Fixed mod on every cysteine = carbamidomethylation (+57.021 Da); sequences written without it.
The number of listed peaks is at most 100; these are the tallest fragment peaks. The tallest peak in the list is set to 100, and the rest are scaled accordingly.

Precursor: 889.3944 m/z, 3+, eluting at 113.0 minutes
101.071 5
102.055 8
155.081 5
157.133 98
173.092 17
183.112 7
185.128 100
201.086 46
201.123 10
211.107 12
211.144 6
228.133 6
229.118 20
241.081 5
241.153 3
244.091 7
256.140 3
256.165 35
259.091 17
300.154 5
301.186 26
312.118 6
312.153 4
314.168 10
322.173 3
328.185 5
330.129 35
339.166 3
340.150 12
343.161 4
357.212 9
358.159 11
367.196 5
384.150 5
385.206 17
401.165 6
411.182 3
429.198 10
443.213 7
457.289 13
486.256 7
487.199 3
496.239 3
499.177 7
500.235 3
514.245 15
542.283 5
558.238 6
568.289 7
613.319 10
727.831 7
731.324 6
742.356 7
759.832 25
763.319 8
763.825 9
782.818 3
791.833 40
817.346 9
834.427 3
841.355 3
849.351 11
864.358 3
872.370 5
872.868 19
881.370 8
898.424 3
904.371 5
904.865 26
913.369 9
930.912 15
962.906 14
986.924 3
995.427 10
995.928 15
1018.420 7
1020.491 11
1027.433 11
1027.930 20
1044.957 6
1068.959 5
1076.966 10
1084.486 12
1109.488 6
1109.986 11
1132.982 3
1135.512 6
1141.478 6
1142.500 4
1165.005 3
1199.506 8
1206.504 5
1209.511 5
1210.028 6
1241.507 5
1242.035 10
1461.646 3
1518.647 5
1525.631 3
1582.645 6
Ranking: {"ALAEEVEVQDGPNDDGEM(ox)FM(ox)RPGK": 0.99}
Calculated monoisotopic mass: 2665.1636 Da
Error: -0.8 ppm
Matched intensity: 87%
Cleavages seen: 15 of 23
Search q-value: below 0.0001
Protein match: Cytochrome c1, heme protein, mitochondrial (Cyc1, Q9D0M3)
Order taken from the database: A1-L2, P12-D14, G16-E17, M18-M20, P22-K24
Fragment ions: 301.186 y3; 457.289 y4; 898.424 y7; 1084.486 y9; 1199.506 y10; 1525.631 y13; 763.319 y13²⁺; 1582.645 y14; 791.833 y14²⁺; 849.351 y15²⁺; 913.369 y16²⁺; 962.906 y17²⁺; 1027.433 y18²⁺; 1076.966 y19²⁺; 1141.478 y20²⁺; 1241.507 y22²⁺; 185.128 b2; 256.165 b3; 385.206 b4; 514.245 b5; 613.319 b6; 742.356 b7; 834.427 y7-CH4SO; 1020.491 y9-CH4SO; 1135.512 y10-CH4SO; 731.324 y13-CH4SO²⁺; 1518.647 y14-CH4SO; 759.832 y14-CH4SO²⁺; 782.818 y14-H2O²⁺; 817.346 y15-CH4SO²⁺; 881.370 y16-CH4SO²⁺; 904.371 y16-H2O²⁺; 904.865 y16-NH3²⁺; 930.912 y17-CH4SO²⁺; 995.427 y18-CH4SO²⁺; 1018.420 y18-H2O²⁺; 1044.957 y19-CH4SO²⁺; 1109.488 y20-CH4SO²⁺; 1132.982 y20-NH3²⁺; 367.196 b4-H2O; 496.239 b5-H2O; 157.133 a2; 357.212 a4; 486.256 a5; 155.081 internal GP; 173.092 internal AE-CO; 201.086 internal AE; 201.123 internal EV-CO; 211.107 internal EV-H2O; 228.133 internal VQ; 229.118 internal EV; 241.081 internal EE-H2O; 244.091 internal QD; 259.091 internal EE; 312.118 internal AEE-H2O; 314.168 internal LAE; 328.185 internal VEV; 330.129 internal AEE; 340.150 internal EEV-H2O; 343.161 internal VQD; 358.159 internal EEV; 384.150 internal DGPN; 429.198 internal AEEV; 443.213 internal LAEE; 487.199 internal EEVE; 499.177 internal PNDDG; 101.071 imm Q; 102.055 imm E; 763.825 y13²⁺ isotope; 995.928 y18-CH4SO²⁺ isotope; 1027.930 y18²⁺ isotope; 1109.986 y20-CH4SO²⁺ isotope

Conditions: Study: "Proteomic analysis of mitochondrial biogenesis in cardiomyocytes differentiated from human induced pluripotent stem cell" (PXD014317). Species in the dataset: Homo sapiens and Mus musculus. Conditions of this sample: material: heart; time: adult (90 days); extract: mitochondria-enriched protein extract. Protein digestion was performed with trypsin. Instrument used: Q Exactive.